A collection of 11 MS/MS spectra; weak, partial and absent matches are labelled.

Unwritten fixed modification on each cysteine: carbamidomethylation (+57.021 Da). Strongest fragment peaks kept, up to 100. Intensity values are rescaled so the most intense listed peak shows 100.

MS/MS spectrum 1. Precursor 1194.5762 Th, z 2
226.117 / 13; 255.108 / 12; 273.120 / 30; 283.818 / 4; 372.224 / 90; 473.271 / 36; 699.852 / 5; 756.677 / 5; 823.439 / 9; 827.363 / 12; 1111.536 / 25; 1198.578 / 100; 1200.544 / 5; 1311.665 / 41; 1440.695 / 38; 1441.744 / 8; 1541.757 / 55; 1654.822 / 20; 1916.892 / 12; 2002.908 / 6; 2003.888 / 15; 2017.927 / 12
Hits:
#1 ANSISCTLTEISGGSSHNVTPQK: strong
Modifications: only the fixed ones | Explained intensity: 85% | Species: Nitrososphaera viennensis | Observed mass: 2387.138 Da
Fragment matches:
1198.578,y12
372.224,y3
1541.757,y15
1311.665,y13
1440.695,y14
473.271,y4
273.120,b3
1111.536,y11
1654.822,y16
226.117,internal PQ
255.108,b3-H2O
823.439,y7

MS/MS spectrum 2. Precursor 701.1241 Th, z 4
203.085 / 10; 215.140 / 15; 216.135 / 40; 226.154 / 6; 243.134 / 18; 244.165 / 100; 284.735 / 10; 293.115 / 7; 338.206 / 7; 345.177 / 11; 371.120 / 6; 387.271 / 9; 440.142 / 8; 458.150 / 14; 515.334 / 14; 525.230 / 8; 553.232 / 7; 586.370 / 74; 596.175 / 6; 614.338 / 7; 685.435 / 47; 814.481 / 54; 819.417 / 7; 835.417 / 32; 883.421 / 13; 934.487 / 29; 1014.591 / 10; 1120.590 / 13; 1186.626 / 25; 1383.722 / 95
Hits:
#1 SKELGWLRPDGKSQVSVVYEEGIPK: strong
Modifications: none | Explained intensity: 33% | Species: Nitrososphaera viennensis | Observed mass: 2800.467 Da
Fragment matches:
244.165,y2
216.135,b2
835.417,y7
934.487,y8
1120.590,y10
345.177,b3
226.154,y2-H2O

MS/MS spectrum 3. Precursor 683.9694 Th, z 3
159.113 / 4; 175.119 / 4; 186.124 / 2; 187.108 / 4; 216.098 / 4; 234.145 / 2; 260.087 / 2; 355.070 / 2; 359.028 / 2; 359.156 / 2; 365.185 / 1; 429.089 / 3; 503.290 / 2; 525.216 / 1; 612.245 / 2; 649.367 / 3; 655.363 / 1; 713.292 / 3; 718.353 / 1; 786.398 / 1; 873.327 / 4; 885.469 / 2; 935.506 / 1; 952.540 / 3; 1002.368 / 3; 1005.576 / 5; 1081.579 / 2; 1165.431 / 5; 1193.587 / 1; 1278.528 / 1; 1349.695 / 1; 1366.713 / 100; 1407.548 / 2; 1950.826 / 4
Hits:
#1 VSGDVGKEIYECTSCMSK: very strong
Modifications: only the fixed ones | Explained intensity: 24% | Species: Nitrososphaera viennensis | Observed mass: 2048.886 Da
Fragment matches:
1165.431,y9
159.113,a2
1950.826,y17
873.327,y7
187.108,b2
1002.368,y8
713.292,y6
260.087,internal SGD
234.145,y2
612.245,y5
1407.548,y11
359.156,b4
885.469,b9
525.216,y4
1278.528,y10
365.185,y3

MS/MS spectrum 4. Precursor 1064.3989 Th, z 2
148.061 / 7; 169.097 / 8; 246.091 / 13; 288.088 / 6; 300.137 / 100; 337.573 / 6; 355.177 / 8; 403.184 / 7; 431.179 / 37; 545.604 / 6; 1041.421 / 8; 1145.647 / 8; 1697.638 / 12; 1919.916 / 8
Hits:
#1 MPAMPPGGGGMGGGMGGMGGM(ox)GME: very weak
#2 MPAMPPGGGGMGGGMGGM(ox)GGMGME: very weak
#3 MPAMPPGGGGMGGGM(ox)GGMGGMGME: very weak
#4 MPAMPPGGGGMGGGMGGMGGMGM(ox)E: very weak
The doubt is over which residue is modified.
Observed mass: 2126.783 Da
Fragment matches for the leading candidate:
300.137,b3
431.179,b4
246.091,internal GGM
1697.638,y20
169.097,internal PA
1041.421,b12
403.184,a4
148.061,y1

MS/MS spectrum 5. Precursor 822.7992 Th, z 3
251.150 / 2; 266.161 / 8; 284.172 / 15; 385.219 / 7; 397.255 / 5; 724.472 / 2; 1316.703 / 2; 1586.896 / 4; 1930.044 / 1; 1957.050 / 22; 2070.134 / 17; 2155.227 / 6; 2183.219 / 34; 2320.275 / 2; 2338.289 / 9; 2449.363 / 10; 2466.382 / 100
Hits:
#1 RLDLIIPHERLEEVNEILHK: strong
Modifications: none | Explained intensity: 90% | Species: Nitrososphaera viennensis | Observed mass: 2465.376 Da
Fragment matches:
2466.382,prec
2183.219,b18
1957.050,b16
2070.134,b17
284.172,y2
266.161,y2-H2O
385.219,b3
2155.227,a18
397.255,y3
251.150,internal LH
2320.275,b19
724.472,b6

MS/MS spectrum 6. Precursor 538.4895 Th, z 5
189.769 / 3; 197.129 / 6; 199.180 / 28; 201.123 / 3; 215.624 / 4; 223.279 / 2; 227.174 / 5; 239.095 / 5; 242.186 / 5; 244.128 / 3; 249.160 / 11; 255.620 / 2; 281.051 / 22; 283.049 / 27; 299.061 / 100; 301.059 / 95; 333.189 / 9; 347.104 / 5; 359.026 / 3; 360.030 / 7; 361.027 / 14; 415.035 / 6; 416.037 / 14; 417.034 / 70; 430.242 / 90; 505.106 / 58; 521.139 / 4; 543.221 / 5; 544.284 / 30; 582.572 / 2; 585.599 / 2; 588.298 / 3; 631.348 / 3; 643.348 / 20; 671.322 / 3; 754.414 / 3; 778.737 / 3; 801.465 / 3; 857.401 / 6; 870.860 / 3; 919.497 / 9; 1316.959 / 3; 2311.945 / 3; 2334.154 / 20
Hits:
#1 IIKPVCGEWVDDKTKYLVNPTGR: strong
Modifications: only the fixed ones | Explained intensity: 31% | Species: Nitrososphaera viennensis | Observed mass: 2687.411 Da
Fragment matches:
430.242,y4
544.284,y5
199.180,a2
643.348,y6
2334.154,y20
919.497,y8
333.189,y3
227.174,b2
347.104,internal CGE
543.221,internal PVCGE
215.624,y4++

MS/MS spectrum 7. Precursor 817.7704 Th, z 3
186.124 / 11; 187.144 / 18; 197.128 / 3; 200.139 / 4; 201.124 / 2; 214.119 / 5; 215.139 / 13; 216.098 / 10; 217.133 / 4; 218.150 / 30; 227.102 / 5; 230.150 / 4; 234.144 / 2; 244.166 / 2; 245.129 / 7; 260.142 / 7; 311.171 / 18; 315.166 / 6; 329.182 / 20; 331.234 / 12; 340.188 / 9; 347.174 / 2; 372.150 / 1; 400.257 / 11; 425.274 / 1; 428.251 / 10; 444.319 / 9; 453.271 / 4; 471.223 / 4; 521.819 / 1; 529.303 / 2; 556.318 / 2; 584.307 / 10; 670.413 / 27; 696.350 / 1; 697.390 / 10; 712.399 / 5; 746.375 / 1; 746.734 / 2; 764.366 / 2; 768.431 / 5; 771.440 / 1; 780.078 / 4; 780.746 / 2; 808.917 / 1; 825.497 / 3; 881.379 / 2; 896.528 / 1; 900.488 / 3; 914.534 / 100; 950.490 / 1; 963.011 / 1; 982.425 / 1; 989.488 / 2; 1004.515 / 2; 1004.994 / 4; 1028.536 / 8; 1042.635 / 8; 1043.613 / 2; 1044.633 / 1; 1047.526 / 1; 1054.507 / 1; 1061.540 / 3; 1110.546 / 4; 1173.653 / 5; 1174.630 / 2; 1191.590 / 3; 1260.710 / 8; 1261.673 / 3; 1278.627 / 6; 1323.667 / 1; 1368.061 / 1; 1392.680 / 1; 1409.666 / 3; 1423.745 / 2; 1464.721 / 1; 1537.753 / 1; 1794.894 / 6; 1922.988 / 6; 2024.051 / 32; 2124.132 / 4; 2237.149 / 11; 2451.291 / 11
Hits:
#1 ITNVTKNEQYSMKPFPELIAK: very strong
Modifications: none | Explained intensity: 89% | Species: Nitrososphaera viennensis | Observed mass: 2450.289 Da
Fragment matches:
914.534,y8
2024.051,y17
218.150,y2
670.413,y6
329.182,b3
311.171,b3-H2O
187.144,a2
215.139,b2
331.234,y3
400.257,a4
2237.149,y19
186.124,internal NV-CO
2451.291,prec
584.307,internal PFPEL
697.390,internal PFPELI
428.251,b4
216.098,internal TN
340.188,internal PEL
444.319,y4
1260.710,y11
1028.536,b9
1042.635,y9
260.142,internal MK
245.129,internal PF
1922.988,y16
1794.894,y15
315.166,internal TNV
1278.627,b11
214.119,internal NV
712.399,y12++
227.102,internal PE
1173.653,y10
200.139,y2-H2O
471.223,internal PFPE
217.133,internal PF-CO
453.271,internal PELI
230.150,internal TK
780.078,y20+++
1191.590,b10
197.128,b2-H2O
1409.666,b12
900.488,b8
201.124,y2-NH3
1004.515,b17++
1423.745,y12
347.174,internal SMK
529.303,b5
771.440,b7
896.528,y8-H2O
372.150,internal NEQ
1537.753,b13
521.819,y9++
808.917,b14-H2O++

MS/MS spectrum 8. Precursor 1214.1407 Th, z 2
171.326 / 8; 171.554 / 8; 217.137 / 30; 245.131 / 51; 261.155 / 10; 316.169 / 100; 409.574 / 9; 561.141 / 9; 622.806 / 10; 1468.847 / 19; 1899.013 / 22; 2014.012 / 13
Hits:
#1 MLAVDPFADENNLILHFLINK: weak
Observed mass: 2426.267 Da
Fragment matches:
316.169,b3
245.131,b2
217.137,a2
261.155,y2

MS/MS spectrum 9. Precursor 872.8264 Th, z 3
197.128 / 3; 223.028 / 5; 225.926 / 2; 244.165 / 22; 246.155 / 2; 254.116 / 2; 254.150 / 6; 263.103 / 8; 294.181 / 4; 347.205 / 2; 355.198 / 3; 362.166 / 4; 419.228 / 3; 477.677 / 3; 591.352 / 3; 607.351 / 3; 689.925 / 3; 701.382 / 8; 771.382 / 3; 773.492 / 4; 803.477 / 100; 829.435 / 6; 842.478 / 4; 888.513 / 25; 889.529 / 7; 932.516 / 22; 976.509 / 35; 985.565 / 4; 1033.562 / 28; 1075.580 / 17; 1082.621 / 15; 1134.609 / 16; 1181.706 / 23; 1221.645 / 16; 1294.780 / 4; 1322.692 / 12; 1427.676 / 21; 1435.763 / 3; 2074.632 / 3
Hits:
#1 ASLFLKLDPPVITSTTEPVFITAR: very strong
Modifications: none | Explained intensity: 71% | Species: Nitrososphaera viennensis | Observed mass: 2615.457 Da
Fragment matches:
803.477,y7
1033.562,y9
888.513,b8
1181.706,b11
932.516,y8
244.165,a3
1221.645,y11
1134.609,y10
1082.621,b10
1322.692,y12
254.150,b3-H2O
773.492,b7
294.181,internal PPV
985.565,b9
1294.780,b12
1435.763,y13
591.352,b11++
197.128,internal PV
607.351,y5
419.228,b4
347.205,y3
246.155,y2

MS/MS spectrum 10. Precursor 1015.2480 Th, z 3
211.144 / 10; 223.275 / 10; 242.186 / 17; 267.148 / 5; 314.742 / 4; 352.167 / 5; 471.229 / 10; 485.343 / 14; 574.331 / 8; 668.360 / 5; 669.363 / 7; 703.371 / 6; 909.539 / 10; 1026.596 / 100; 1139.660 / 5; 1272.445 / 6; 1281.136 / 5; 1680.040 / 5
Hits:
#1 LKPLTDQIPKPMIEVSNLPIIEWQIK: weak
Observed mass: 3042.722 Da
Fragment matches:
1026.596,y8
242.186,b2
471.229,internal PMIE
211.144,internal PL
909.539,b8
574.331,y4
703.371,y5
1139.660,y9
668.360,internal PLTDQI

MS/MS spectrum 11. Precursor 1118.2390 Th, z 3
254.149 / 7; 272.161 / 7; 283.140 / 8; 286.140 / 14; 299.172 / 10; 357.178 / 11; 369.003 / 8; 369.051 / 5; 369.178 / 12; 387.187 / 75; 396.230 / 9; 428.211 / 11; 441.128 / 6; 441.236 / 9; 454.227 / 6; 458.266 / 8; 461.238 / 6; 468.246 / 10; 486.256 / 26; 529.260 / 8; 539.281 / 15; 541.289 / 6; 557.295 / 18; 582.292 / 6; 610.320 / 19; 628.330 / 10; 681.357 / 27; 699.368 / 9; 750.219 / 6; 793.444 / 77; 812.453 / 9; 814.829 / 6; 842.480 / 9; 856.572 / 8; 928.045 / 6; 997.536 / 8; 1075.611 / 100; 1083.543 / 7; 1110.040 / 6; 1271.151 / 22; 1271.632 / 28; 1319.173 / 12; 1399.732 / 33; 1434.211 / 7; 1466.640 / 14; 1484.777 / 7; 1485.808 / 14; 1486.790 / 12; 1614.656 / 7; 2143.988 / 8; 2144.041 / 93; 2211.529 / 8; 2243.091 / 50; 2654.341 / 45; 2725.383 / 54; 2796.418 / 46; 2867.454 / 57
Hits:
#1 TVADVAAALNAIVGQDENDHTTAPGKPSYLVSK: strong
Modifications: none | Explained intensity: 77% | Species: Nitrososphaera viennensis | Observed mass: 3351.695 Da
Fragment matches:
1075.611,y10
2144.041,y20
793.444,y7
387.187,b4
2867.454,y28
2725.383,y26
2243.091,y21
2796.418,y27
2654.341,y25
1271.632,b26-H2O++
681.357,b8-H2O
486.256,b5
610.320,b7-H2O
557.295,b6
539.281,b6-H2O
1485.808,y14
286.140,internal VAD
369.178,b4-H2O
1319.173,y25-NH3++
357.178,internal ADVA
299.172,internal ALN
628.330,b7
468.246,b5-H2O
812.453,b9
699.368,b8
997.536,b11
272.161,b3
254.149,b3-H2O
461.238,internal PSYL

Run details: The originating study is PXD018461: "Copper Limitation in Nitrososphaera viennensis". This one is from Nitrososphaera viennensis EN76. Biomass filtered, bead-beating lysis, TRIzol protein extraction, methanol/acetone wash, in-solution Lys-C/trypsin digestion, desalting; 0.5 µg peptides on EASY-Spray C18, label-free DDA HCD on Q Exactive Plus. Protease: trypsin. Measurements were performed with Q Exactive Plus as the instrument. The software merged each recognised isotope cluster into one peak at charge 1.